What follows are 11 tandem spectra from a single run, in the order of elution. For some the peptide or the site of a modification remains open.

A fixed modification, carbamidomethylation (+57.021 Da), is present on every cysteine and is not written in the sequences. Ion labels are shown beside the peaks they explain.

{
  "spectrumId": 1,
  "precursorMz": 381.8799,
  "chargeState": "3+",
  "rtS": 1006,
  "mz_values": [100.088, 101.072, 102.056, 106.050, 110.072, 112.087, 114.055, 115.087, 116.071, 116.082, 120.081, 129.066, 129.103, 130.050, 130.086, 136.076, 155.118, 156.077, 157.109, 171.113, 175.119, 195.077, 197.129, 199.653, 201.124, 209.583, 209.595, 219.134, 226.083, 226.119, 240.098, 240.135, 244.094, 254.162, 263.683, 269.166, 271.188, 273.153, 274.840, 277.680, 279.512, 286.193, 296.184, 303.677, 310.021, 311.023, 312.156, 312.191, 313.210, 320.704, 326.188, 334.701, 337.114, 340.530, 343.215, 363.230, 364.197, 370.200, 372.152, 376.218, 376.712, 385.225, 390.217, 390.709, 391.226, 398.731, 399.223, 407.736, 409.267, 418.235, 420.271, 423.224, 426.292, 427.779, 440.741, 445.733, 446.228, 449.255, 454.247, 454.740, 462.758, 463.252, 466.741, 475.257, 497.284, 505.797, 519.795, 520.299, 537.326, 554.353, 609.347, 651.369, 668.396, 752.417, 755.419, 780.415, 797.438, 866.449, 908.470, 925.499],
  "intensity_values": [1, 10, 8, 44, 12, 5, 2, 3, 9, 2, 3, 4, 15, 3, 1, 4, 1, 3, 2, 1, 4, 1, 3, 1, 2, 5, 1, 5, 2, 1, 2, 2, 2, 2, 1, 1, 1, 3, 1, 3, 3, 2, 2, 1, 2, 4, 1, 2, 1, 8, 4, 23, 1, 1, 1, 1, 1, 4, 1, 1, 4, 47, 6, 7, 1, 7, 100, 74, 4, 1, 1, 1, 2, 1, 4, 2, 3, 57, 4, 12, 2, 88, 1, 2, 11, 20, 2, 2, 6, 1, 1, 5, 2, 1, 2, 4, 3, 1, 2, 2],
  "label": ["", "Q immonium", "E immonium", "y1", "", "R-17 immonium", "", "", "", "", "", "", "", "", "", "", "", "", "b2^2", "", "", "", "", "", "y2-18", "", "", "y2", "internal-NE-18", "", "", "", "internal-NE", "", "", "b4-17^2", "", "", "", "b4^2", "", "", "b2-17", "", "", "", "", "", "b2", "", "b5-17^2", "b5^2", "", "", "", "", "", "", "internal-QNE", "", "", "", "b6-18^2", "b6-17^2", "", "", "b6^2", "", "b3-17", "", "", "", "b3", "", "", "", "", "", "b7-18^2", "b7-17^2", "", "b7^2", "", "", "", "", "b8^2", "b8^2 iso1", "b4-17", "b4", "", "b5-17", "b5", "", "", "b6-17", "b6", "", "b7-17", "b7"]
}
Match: RRLQNEQLS (confidence 0.99)
Formula: C46H82N18O16; Monoisotopic mass: 1142.6156 Da; Error: +2.0 ppm; Peptide ends: one end was not made by the enzyme; Order not fixed by the main ion series: none

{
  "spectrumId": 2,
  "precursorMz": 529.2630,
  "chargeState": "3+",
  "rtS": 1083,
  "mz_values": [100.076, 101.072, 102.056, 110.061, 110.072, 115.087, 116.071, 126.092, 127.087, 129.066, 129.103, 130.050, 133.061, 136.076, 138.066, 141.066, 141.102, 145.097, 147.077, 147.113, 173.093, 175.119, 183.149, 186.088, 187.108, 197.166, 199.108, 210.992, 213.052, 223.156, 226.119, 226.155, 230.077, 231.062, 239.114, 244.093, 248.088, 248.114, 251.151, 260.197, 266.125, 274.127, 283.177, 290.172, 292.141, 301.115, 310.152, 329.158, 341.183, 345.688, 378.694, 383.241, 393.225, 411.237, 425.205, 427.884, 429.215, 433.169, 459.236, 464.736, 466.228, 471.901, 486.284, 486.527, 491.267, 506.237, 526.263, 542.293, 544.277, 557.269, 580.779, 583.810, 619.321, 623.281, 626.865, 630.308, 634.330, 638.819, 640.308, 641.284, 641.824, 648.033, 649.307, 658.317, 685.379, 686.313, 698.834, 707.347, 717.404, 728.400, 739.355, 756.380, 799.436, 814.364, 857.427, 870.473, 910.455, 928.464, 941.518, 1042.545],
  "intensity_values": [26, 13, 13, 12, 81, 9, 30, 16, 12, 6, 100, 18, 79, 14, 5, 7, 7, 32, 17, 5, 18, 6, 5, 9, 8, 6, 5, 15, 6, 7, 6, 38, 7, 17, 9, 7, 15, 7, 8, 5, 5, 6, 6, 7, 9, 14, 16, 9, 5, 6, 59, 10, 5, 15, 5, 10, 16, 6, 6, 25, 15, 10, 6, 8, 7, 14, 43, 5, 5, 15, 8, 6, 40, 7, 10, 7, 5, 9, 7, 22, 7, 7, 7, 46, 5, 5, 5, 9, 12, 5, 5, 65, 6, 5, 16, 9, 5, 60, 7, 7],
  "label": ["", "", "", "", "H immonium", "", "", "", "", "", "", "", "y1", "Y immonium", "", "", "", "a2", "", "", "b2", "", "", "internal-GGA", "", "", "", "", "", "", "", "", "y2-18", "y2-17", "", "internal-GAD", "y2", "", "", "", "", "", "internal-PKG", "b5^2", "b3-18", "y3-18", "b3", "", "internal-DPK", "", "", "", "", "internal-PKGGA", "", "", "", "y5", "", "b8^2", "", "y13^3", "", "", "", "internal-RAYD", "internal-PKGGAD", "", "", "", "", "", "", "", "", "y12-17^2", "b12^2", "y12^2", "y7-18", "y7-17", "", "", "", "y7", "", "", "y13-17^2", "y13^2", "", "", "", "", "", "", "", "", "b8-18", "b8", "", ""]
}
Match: ATHIRAYDPKGGADN (confidence 0.99)
Formula: C67H104N22O23; Monoisotopic mass: 1584.7645 Da; Error: +1.7 ppm; Peptide ends: one end was not made by the enzyme; Order not fixed by the main ion series: A1-T2, I4-R5, A6-D8, P9-K10

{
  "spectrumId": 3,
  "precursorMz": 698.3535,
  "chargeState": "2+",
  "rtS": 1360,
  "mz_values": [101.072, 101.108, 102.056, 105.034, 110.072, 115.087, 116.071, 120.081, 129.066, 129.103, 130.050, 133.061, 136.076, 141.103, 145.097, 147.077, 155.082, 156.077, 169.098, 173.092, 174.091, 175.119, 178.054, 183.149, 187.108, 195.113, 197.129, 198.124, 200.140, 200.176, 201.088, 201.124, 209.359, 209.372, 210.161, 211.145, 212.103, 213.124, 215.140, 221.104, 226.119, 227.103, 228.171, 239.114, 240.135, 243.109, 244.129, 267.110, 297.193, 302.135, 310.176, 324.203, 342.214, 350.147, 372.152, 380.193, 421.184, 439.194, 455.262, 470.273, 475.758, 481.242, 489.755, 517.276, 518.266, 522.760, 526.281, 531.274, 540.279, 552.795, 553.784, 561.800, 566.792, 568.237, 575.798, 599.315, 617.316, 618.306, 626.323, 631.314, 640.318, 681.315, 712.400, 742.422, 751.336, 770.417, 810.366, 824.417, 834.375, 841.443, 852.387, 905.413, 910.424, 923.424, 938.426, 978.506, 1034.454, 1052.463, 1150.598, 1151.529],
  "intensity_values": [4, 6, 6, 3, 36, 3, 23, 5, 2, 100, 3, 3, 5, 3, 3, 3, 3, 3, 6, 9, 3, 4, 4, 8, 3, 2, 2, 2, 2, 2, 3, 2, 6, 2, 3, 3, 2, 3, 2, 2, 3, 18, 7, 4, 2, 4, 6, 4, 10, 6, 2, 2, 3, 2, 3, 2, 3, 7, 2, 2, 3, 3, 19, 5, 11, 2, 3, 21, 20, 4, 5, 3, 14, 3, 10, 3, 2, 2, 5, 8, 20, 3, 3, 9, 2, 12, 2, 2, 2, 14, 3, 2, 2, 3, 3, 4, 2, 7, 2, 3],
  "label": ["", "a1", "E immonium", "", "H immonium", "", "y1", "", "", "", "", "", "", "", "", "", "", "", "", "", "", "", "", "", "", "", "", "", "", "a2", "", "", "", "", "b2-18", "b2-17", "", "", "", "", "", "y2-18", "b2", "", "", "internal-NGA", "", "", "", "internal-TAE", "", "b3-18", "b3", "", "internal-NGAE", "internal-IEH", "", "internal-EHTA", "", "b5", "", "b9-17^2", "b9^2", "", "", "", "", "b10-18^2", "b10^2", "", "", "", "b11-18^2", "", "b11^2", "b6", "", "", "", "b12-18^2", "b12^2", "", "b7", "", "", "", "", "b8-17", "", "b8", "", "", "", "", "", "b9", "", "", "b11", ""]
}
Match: KVNGAEIEHTAEP as its M+1 isotope (confidence 0.99)
Formula: C59H95N17O22; Monoisotopic mass: 1393.6838 Da; Order not fixed by the main ion series: K1-V2, G4-A5

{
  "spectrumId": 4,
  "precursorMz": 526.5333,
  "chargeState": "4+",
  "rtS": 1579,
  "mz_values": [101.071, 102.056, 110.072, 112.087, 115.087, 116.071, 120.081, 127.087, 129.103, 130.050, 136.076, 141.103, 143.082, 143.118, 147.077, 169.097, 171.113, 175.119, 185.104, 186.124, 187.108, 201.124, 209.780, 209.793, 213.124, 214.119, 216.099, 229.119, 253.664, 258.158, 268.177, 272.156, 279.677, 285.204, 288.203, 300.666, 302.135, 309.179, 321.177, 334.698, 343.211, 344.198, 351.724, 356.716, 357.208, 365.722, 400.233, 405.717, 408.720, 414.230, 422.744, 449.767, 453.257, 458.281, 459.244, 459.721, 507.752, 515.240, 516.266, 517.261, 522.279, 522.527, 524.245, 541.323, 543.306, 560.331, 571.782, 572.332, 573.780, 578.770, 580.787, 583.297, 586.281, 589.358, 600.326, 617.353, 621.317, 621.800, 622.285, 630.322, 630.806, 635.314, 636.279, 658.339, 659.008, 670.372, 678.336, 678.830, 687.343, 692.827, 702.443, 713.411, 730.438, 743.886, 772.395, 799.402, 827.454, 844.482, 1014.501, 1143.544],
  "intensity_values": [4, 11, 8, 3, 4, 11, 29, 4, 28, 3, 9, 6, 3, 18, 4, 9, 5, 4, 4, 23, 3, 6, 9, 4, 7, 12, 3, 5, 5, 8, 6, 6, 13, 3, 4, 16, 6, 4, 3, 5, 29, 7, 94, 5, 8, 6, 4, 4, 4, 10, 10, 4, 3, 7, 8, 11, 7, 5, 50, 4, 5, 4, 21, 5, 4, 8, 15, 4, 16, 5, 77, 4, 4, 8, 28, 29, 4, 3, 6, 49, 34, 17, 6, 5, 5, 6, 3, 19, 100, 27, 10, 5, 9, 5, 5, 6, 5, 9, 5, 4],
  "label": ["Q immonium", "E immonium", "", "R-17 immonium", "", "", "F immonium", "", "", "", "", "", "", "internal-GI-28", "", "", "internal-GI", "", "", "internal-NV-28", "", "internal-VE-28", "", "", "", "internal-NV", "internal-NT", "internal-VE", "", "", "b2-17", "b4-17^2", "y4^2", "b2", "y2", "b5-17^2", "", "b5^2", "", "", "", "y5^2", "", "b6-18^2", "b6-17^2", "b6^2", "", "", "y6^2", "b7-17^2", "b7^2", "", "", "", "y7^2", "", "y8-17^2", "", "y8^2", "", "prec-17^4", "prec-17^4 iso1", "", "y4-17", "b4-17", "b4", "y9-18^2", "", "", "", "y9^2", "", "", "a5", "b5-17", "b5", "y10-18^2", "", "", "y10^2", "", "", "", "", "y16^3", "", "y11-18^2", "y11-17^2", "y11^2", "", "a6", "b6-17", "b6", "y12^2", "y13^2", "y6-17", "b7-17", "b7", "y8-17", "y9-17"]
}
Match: KRFQGINVENTEENRRL (confidence 0.99)
Formula: C88H147N31O29; Monoisotopic mass: 2102.0981 Da; Error: +2.8 ppm; Peptide ends: one end was not made by the enzyme; Order not fixed by the main ion series: F3-Q4, N14-R15, R16-L17

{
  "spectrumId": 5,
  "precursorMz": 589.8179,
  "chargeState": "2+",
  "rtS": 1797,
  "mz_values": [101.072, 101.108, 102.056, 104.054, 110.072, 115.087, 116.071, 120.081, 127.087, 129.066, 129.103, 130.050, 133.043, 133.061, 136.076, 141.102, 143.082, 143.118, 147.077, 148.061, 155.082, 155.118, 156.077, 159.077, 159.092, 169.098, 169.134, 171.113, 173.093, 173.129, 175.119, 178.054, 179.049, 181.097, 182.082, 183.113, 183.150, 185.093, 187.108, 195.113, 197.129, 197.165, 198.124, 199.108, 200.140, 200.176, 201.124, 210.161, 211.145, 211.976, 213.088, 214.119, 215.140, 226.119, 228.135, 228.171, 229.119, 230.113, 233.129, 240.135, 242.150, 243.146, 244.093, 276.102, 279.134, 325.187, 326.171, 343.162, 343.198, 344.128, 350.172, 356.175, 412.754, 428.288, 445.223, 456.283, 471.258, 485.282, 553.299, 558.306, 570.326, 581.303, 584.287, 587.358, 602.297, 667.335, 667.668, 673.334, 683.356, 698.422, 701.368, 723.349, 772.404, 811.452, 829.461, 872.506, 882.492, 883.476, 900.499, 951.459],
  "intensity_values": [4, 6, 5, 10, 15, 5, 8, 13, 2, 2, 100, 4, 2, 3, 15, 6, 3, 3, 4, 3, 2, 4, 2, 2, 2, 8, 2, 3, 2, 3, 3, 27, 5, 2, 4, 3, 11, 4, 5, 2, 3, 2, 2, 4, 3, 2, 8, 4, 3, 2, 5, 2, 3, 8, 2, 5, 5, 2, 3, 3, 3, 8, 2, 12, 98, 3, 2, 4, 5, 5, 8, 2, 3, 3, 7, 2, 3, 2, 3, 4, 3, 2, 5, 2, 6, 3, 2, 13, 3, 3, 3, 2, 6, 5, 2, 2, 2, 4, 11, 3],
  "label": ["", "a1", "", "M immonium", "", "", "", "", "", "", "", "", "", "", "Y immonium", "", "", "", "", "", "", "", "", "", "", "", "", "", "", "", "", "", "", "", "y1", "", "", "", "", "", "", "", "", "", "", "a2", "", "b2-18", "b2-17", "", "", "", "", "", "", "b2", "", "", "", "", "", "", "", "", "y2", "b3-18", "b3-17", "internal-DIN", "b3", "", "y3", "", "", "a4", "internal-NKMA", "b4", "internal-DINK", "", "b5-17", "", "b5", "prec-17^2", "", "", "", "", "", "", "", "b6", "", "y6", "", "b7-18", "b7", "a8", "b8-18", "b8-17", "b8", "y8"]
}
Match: KVDINKMAPY (confidence 0.99)
Formula: C53H87N13O15S; Monoisotopic mass: 1177.6165 Da; Error: +4.0 ppm; Peptide ends: one end was not made by the enzyme; Order not fixed by the main ion series: K1-V2

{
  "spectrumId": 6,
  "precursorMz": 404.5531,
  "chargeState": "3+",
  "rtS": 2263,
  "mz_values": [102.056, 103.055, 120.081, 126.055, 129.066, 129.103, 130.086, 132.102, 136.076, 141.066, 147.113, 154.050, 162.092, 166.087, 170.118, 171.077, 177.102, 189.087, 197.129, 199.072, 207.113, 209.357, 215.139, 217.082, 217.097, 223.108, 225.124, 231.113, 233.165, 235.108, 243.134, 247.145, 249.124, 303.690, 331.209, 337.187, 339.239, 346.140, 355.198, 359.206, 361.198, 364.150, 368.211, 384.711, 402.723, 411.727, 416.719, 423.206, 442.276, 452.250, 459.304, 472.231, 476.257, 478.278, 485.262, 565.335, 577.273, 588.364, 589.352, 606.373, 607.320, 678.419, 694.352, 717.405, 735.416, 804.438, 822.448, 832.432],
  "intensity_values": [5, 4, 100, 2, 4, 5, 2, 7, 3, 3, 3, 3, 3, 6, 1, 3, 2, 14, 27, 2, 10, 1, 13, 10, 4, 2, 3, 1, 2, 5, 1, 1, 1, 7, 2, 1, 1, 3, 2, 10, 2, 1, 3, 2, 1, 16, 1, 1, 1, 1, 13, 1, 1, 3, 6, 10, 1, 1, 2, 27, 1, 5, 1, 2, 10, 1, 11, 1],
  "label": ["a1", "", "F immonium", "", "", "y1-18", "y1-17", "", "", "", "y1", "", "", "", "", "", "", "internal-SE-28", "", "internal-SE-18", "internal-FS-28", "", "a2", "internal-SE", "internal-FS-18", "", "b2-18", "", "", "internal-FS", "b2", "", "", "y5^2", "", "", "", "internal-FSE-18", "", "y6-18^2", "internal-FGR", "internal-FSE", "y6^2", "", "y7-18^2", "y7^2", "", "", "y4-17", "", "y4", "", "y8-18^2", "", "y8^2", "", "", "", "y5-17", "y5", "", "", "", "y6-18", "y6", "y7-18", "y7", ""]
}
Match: ELFSEFGRVK (confidence 0.99)
Formula: C56H86N14O16; Monoisotopic mass: 1210.6346 Da; Error: +2.3 ppm; Peptide ends: one end was not made by the enzyme; Order not fixed by the main ion series: E1-L2, G7-V9

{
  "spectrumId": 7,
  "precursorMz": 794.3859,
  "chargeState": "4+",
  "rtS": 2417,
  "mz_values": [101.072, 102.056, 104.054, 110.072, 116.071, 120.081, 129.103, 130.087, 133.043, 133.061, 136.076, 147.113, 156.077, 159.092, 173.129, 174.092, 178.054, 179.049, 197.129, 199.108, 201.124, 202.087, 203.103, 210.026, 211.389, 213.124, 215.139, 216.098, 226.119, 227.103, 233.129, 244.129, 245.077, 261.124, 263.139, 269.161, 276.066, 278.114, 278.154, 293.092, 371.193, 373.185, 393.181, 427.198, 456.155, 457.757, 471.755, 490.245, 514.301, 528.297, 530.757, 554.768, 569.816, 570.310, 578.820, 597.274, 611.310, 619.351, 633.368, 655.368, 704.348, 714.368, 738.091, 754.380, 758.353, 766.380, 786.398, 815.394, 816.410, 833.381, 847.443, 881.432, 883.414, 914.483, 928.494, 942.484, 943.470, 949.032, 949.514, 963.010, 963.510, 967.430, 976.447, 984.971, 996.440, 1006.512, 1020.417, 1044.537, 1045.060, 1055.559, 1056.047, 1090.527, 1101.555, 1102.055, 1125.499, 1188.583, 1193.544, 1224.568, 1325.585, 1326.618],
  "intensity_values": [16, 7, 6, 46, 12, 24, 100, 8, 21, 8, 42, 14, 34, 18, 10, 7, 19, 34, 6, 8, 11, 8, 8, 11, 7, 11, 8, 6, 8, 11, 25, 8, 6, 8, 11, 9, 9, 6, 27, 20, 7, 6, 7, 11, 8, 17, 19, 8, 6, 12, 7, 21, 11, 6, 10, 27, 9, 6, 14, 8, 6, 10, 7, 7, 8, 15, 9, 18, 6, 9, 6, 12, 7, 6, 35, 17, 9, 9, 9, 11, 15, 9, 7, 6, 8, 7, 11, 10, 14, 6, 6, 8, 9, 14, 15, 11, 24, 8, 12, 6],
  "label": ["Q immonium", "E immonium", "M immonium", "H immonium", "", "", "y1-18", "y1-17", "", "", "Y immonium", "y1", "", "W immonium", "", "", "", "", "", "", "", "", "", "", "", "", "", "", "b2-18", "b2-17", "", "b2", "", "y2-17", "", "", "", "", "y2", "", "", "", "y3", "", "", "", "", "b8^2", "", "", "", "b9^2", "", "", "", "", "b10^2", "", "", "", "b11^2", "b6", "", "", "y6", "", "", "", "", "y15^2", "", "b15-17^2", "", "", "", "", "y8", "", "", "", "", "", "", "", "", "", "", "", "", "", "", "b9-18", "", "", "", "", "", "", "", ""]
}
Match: KDEILDQHELWVGSQATDYGKHLDDMK as its M+3 isotope (confidence 0.90)
Formula: C138H211N37O47S; Monoisotopic mass: 3170.4979 Da; From protein: Reticulocalbin-3 (BOX15_Mlig024316g1, A0A267GP25); Protein positions: 290-316; Order not fixed by the main ion series: K1-D2, E3-D6, Q7-H8, G13-Y19, G20-K21, H22-D24

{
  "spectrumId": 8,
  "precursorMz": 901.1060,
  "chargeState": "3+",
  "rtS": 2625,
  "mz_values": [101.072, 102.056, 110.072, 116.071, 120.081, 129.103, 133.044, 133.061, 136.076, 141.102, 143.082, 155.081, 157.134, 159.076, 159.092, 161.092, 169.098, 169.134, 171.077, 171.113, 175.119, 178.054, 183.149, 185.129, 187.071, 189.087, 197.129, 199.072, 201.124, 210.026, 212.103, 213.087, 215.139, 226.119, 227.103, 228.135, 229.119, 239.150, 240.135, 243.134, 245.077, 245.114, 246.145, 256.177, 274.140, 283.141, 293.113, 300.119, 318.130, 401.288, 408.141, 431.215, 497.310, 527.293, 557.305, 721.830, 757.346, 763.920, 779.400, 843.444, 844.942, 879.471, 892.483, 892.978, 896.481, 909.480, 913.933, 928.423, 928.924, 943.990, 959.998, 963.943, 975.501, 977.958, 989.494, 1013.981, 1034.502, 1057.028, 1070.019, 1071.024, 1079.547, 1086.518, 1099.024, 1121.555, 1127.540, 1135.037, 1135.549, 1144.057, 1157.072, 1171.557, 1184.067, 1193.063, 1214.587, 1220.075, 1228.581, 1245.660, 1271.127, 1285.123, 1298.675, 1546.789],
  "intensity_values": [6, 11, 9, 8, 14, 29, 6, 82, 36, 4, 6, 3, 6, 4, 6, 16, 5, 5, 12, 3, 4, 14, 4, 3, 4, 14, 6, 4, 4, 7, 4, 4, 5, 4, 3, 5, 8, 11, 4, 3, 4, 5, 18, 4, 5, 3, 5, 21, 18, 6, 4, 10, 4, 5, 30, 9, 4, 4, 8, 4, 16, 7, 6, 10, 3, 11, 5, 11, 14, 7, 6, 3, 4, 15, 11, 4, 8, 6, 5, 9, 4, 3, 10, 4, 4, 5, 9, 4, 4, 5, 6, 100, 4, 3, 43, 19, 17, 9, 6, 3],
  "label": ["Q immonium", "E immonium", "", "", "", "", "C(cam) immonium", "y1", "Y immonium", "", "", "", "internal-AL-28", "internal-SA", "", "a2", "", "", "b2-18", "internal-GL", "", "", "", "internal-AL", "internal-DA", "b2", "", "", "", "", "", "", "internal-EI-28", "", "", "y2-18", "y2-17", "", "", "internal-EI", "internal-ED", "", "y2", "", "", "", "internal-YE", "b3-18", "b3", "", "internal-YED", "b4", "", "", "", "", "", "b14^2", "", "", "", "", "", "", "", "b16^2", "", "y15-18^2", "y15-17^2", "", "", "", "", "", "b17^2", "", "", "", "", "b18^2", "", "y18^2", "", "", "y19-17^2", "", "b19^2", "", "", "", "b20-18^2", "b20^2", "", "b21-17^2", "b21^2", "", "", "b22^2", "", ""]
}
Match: TSEIVGLQDRRSALYQCYEDAIN (confidence 0.99)
Formula: C114H181N33O41S; Monoisotopic mass: 2700.2813 Da; Error: +5.5 ppm; Peptide ends: one end was not made by the enzyme; Order not fixed by the main ion series: T1-S2, G6-L14, Y15-Q16

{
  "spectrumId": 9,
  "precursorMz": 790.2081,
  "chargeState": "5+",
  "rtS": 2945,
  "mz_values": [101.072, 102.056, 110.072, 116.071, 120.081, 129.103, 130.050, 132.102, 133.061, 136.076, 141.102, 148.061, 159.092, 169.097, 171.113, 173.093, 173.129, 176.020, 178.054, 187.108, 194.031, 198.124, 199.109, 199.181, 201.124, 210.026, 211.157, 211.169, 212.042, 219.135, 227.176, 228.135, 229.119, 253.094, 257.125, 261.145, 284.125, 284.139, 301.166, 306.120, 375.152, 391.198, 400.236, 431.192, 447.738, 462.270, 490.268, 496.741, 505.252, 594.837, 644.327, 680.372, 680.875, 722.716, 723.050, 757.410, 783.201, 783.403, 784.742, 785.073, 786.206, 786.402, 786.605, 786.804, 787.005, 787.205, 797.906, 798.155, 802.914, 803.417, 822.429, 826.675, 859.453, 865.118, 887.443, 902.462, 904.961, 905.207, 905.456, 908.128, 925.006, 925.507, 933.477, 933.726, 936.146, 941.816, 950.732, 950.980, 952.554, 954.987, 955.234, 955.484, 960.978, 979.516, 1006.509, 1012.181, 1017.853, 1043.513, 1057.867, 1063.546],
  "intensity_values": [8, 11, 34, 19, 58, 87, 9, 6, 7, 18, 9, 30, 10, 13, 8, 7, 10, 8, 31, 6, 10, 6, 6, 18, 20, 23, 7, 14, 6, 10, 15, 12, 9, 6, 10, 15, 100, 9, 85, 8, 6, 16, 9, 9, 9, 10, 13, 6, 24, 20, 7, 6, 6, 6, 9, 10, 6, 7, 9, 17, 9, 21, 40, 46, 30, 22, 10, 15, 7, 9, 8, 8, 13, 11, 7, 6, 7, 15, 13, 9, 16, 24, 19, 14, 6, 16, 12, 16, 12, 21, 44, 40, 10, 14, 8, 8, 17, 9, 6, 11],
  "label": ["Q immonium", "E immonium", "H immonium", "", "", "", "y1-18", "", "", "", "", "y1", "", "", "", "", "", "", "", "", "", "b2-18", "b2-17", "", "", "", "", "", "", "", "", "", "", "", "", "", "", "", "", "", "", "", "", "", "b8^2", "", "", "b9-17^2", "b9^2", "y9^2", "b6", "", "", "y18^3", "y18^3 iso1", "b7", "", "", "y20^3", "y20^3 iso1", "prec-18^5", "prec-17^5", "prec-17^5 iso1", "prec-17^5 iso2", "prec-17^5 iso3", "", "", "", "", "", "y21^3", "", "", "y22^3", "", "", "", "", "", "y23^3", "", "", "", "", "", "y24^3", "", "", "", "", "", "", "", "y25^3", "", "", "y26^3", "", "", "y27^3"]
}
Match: KSLADEIHDLTEQLGEGGRNVHEIDKARRRLEME as its M+2 isotope (confidence 0.80)

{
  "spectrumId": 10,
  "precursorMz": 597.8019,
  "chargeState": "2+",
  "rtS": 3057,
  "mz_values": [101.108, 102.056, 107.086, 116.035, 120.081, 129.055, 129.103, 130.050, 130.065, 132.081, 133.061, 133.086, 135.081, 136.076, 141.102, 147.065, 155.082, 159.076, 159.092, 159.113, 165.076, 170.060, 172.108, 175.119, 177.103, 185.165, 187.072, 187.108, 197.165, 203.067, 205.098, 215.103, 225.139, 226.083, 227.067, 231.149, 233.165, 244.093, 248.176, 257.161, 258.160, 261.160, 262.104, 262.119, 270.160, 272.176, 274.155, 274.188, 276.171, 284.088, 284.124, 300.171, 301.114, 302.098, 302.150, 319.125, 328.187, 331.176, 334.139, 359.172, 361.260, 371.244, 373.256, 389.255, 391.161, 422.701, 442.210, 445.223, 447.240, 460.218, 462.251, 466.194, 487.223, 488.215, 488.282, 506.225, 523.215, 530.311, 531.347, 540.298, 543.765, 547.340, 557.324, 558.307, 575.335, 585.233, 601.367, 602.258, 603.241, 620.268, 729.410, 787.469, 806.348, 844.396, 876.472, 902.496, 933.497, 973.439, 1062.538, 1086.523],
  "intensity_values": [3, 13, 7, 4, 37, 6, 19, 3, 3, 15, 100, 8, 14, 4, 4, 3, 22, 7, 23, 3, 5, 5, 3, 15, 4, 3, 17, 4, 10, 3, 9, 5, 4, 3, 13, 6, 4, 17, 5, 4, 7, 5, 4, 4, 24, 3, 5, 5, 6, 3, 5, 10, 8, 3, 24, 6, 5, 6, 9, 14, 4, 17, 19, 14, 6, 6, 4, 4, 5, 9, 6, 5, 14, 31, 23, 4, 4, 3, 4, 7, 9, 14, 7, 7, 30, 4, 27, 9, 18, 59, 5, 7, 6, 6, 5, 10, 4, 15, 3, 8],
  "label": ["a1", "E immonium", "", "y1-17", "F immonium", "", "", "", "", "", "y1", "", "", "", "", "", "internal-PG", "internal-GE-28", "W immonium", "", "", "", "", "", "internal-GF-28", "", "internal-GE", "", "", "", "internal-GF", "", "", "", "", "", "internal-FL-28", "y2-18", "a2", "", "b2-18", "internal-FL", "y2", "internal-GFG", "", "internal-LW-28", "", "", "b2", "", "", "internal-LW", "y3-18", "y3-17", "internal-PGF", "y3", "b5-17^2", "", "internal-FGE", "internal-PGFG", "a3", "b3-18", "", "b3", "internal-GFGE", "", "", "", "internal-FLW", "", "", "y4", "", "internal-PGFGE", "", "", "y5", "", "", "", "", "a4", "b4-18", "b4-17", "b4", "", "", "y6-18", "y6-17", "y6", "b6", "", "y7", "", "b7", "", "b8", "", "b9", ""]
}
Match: KFLWPGFGEN (confidence 0.99)
Formula: C59H79N13O14; Monoisotopic mass: 1193.5869 Da; Error: +1.9 ppm; Peptide ends: one end was not made by the enzyme; Order not fixed by the main ion series: K1-F2

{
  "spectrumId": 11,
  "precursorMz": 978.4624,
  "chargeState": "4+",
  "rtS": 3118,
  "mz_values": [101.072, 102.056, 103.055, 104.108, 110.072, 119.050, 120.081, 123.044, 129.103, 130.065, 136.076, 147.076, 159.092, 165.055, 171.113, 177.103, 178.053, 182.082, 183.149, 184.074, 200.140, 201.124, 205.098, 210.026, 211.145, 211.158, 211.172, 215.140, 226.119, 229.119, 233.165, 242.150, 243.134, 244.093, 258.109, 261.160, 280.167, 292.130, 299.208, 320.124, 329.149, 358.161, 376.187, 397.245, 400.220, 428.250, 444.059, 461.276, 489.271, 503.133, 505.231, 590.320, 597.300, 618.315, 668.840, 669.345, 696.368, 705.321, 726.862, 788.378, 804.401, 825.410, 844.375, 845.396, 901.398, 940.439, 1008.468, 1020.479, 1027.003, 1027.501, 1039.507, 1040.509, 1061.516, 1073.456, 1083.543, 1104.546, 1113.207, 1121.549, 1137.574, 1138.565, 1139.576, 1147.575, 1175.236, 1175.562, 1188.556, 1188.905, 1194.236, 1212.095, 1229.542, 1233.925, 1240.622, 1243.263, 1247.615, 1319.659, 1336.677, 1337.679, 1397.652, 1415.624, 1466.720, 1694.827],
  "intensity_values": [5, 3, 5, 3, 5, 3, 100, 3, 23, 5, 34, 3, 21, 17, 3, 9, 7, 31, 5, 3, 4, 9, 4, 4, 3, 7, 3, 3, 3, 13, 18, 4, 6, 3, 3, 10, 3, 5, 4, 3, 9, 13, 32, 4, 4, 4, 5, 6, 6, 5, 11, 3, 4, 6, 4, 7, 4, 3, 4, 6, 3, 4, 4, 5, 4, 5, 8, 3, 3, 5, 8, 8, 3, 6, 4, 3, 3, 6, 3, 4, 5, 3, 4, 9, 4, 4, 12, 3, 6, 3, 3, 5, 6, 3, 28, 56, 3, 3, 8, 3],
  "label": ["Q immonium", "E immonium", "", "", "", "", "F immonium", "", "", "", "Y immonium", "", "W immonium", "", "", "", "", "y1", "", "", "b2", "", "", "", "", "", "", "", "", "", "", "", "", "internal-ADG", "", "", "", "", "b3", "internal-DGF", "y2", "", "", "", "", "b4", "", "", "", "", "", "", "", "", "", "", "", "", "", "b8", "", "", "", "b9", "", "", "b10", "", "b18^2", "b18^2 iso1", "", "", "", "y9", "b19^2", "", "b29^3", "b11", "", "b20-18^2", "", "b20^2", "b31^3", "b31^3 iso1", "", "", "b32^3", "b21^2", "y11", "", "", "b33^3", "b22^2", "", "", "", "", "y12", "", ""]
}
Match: KAVETSGDGYIQLQEYRNIQEAWGVSREEADGFY as its M+2 isotope (confidence 0.85)
Formula: C172H254N46O59; Monoisotopic mass: 3907.8289 Da; Order not fixed by the main ion series: K1-A2, T5-D8, Q12-N18, G24-V25, S26-E29, A30-D31

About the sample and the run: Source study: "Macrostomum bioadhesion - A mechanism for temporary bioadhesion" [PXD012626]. The sample originates from Macrostomum lignano. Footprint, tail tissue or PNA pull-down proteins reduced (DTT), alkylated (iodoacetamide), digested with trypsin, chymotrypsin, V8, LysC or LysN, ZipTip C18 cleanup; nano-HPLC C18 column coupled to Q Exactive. Digestion was done with Lys-N. Mass spectrometer: Q Exactive. Fragmentation method: HCD.